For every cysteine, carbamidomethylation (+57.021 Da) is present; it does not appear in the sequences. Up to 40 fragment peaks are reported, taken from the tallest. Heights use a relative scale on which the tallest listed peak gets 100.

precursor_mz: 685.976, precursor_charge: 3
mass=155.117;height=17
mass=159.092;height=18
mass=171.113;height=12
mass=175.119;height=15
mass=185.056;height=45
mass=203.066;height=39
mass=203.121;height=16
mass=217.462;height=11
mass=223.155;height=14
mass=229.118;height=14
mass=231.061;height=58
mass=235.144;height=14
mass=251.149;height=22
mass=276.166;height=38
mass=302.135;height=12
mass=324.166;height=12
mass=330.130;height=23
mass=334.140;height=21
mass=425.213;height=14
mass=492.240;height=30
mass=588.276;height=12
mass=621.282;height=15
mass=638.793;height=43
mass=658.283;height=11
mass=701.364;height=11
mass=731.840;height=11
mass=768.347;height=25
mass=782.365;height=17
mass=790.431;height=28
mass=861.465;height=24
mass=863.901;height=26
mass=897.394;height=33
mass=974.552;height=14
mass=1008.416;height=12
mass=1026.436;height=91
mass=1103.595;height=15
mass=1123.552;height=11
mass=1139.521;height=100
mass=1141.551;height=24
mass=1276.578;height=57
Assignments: 175.119 = y(1), 276.166 = y(2), 492.240 = y(4), 621.282 = y(5), 768.347 = y(6), 897.394 = y(7), 1026.436 = y(8), 1139.521 = y(9), 1276.578 = y(10), 638.793 = y(10)++, 731.840 = y(12)++, 782.365 = y(13)++, 863.901 = y(14)++, 231.061 = b(2), 330.130 = b(3), 1008.416 = y(8)-H2O, 203.066 = a(2), 302.135 = a(3), 223.155 = internal HL-CO, 251.149 = internal HL, 324.166 = internal SVH, 425.213 = internal TSVH
Shortlist:
#1 DDVYTSVHLEEFESETR 99%
Formula: C88H130N22O35; Monoisotopic mass: 2054.9069 Da; Bonds covered: 13 of 16; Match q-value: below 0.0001; From protein: DNA-directed RNA polymerase subunit beta (rpoB, Q8DS46); Location: 780-796; Taxon: Streptococcus mutans; Order not shown by the fragments: S6-V7, S14-E15
Likely interfering peptide: AVVELAGVADITSK, charge 2, m/z 686.89; its peaks: 171.113 = b(2), 790.431 = y(8), 861.465 = y(9), 974.552 = y(10), 1103.595 = y(11)

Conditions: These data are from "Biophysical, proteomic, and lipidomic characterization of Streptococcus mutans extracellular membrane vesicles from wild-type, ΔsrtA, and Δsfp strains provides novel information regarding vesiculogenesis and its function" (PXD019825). The sample under study is from Streptococcus mutans serotype C. Experimental condition: material: cytoplasmic membrane; medium: Terleckyj defined medium; genotype: wild type. Proteolysis: trypsin. The instrument was Q Exactive HF.